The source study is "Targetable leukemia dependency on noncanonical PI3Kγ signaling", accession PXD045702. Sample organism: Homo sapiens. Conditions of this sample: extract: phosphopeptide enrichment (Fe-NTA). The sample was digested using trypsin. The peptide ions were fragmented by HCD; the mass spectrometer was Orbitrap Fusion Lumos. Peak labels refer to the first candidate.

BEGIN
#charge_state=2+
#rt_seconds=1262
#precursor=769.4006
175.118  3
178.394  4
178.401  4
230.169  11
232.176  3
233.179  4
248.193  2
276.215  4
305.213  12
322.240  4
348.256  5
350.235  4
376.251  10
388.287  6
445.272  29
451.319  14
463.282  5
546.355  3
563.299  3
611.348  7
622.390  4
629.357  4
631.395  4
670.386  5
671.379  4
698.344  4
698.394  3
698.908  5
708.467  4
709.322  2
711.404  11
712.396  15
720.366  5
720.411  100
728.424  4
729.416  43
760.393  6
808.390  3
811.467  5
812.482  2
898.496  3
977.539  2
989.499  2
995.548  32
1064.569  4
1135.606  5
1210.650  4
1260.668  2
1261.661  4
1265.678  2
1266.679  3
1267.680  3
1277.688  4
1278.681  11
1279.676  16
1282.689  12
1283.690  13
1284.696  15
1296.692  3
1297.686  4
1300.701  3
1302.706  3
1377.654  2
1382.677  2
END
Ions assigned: 451.32 y1 +K(tmtpro) | 611.35 y2 +C(cam) | 712.40 y3 +T | 811.47 y4 +V | 898.50 y5 +S | 995.55 y6 +P | 376.25 b1 +(tmtpro)-A | 977.54 y6-H2O | 1064.57 y7-H3PO4 | 445.27 b2-H3PO4 | 629.36 b4-H3PO4 | 709.32 b4-H2O | 728.42 b5-H3PO4 | 808.39 b5-H2O | 989.50 b7-H3PO4 | 348.26 a1 | 720.41 precursor-H3PO4^2+ | 760.39 precursor-H2O^2+ | 305.21 cleaved tag
Candidate peptides:
1) (tmtpro)-AS(ph)PSVTC(cam)K(tmtpro) | almost certain, 99%
Mods: a TMTpro tag on the N-terminus, phosphorylation on S2, carbamidomethylation on C7 and a TMTpro tag on K8
Calculated monoisotopic mass: 1536.7868 Da
Precursor mass error: -0.1 ppm
Matched intensity: 50%
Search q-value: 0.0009
Organism: Homo sapiens
Measured neutral mass: 1536.787 Da
Stretches of unproven order: none